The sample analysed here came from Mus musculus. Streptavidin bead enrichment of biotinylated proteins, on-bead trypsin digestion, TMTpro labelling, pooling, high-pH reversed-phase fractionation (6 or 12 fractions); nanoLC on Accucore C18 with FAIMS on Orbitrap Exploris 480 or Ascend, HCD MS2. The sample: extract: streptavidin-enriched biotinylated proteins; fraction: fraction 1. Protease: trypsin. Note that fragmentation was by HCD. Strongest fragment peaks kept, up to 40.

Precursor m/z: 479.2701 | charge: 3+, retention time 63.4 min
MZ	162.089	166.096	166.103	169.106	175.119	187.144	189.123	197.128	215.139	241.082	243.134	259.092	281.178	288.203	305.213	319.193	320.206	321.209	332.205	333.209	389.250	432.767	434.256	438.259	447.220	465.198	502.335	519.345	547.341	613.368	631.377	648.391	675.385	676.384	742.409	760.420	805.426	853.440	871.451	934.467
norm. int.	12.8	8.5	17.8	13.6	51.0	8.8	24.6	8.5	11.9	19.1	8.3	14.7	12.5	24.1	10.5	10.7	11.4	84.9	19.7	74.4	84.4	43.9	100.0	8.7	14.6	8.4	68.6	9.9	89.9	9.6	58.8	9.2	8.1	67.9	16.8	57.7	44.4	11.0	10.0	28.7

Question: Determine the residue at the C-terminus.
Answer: Arginine (R).

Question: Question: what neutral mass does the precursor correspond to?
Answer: 1434.788 Da, from (m/z − 1.00728) × 3.

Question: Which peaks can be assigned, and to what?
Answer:
  434.256 b1
  547.341 b2
  389.250 y3
  502.335 y4
  676.384 b3
  631.377 y5
  760.420 y6
  175.119 y1
  805.426 b4
  934.467 b5
  288.203 y2
  241.082 EE-H2O internal
  742.409 y6-H2O
  259.092 EE internal
  215.139 IT internal
  305.213 whole tag
  871.451 y7-H2O
  519.345 a2
  613.368 y5-H2O
  648.391 a3
  187.144 IT-CO internal
  197.128 IT-H2O internal
  243.134 LE internal

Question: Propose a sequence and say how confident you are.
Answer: (tmtpro)-ELEEEITLR [confident, 99%]